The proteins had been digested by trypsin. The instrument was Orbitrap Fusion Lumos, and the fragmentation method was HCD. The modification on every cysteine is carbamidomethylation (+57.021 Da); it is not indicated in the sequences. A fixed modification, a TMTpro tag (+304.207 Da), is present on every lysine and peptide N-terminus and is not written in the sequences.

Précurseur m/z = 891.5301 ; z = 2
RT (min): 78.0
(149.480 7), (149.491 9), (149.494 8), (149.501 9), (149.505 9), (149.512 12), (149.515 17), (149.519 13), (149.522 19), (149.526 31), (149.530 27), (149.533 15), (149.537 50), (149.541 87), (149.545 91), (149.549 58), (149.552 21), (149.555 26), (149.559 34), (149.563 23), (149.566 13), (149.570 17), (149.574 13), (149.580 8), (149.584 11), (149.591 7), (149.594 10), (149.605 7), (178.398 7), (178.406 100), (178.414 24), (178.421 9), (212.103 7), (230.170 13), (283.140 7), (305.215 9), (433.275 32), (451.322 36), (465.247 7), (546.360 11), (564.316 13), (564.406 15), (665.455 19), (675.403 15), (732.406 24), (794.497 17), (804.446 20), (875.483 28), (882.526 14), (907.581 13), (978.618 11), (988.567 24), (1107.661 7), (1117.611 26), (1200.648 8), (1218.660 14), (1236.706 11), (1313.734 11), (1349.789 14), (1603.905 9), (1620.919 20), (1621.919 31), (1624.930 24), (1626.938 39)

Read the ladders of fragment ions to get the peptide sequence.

Neutral precursor mass: 1781.046 Da, from m/z 891.5301 at charge 2+.

y ions read from the C-terminal end; the starting point is water plus a proton (19.018):
y1 451.322: +432.304 = K(+304.21)
y2 564.406: +113.084 = L/I
y3 665.455: +101.049 = T
y4 794.497: +129.042 = E
y5 907.581: +113.084 = L/I
y6 978.618: +71.037 = A
y7 1107.661: +129.043 = E
y8 1236.706: +129.045 = E
y9 1349.789: +113.083 = L/I
From: last y ion; to: whole peptide (MH+); difference: 432.26 = Q with the terminal +304.21

Here is the b series, read from the N-terminus and starting from a proton (1.007):
b1 433.275: +432.268 = Q with the terminal +304.21
b2 546.360: +113.085 = L/I
b3 675.403: +129.043 = E
b4 804.446: +129.043 = E
b5 875.483: +71.037 = A
b6 988.567: +113.084 = L/I
b7 1117.611: +129.044 = E
b8 1218.660: +101.049 = T
Last b ion to whole peptide (MH+, less water): 545.38 = tentatively K(+304.21) + L/I, order unknown

Assigned peptide QLEEALETLK, theoretical mass 1781.043 Da. Telling L from I takes more than these masses.

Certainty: 99%
Explained peaks:
  451.322 y1
  564.406 y2
  665.455 y3
  794.497 y4
  907.581 y5
  978.618 y6
  1107.661 y7
  1236.706 y8
  1349.789 y9
  433.275 b1
  546.360 b2
  675.403 b3
  804.446 b4
  875.483 b5
  988.567 b6
  1117.611 b7
  1218.660 b8
  1200.648 b8-H2O
  1313.734 b9-H2O
  882.526 precursor-H2O++
  305.215 whole tag